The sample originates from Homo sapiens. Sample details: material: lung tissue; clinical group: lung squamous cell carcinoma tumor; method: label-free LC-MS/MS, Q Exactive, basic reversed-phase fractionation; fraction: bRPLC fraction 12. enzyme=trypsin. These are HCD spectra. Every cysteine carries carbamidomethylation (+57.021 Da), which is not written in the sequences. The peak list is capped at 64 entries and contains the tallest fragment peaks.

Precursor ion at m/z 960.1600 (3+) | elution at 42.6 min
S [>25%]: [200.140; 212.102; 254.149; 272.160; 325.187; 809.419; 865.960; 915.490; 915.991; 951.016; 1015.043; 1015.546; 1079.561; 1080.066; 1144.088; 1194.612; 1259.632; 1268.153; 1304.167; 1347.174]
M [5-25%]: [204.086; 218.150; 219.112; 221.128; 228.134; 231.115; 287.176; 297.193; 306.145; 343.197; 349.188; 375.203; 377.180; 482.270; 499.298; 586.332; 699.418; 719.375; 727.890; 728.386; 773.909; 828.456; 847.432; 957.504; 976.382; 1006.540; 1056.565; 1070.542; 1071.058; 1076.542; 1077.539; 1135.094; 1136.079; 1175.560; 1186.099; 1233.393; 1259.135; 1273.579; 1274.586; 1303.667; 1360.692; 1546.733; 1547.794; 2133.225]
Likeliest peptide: LASAFTEEQAVLYNQRVEEISPNIR selected as M+1 0.90
Modifications: none | Elemental formula: C126H201N35O42 | Calculated mass: 2876.4668 Da | Explained intensity: 84% | Cleavages seen: 18 of 24 | From protein: Signal recognition particle subunit SRP68 (SRP68, Q9UHB9) | Protein positions: 221-245
Peak identities:
m/z 200.140: internal NI-28
m/z 212.102: internal PN
m/z 219.112: internal AF
m/z 228.134: internal NI
m/z 254.149: b3-18
m/z 272.160: b3
m/z 306.145: internal SAF
m/z 325.187: b4-18
m/z 343.197: b4
m/z 377.180: internal ASAF
m/z 482.270: y4-17
m/z 499.298: y4
m/z 586.332: y5
m/z 699.418: y6
m/z 719.375: y12-17^2
m/z 727.890: y12^2
m/z 728.386: y12^2 isotope
m/z 809.419: y13^2
m/z 828.456: y7
m/z 865.960: y14^2
m/z 915.490: y15^2
m/z 915.991: y15^2 isotope
m/z 951.016: y16^2
m/z 957.504: y8
m/z 1006.540: y17-17^2
m/z 1015.043: y17^2
m/z 1015.546: y17^2 isotope
m/z 1056.565: y9
m/z 1070.542: y18-18^2
m/z 1071.058: y18-17^2
m/z 1079.561: y18^2
m/z 1080.066: y18^2 isotope
m/z 1135.094: y19-18^2
m/z 1144.088: y19^2
m/z 1186.099: y20-17^2
m/z 1194.612: y20^2
m/z 1259.135: y21-18^2
m/z 1259.632: y21-17^2
m/z 1268.153: y21^2
m/z 1303.667: y22^2
m/z 1304.167: y22^2 isotope
m/z 1347.174: y23^2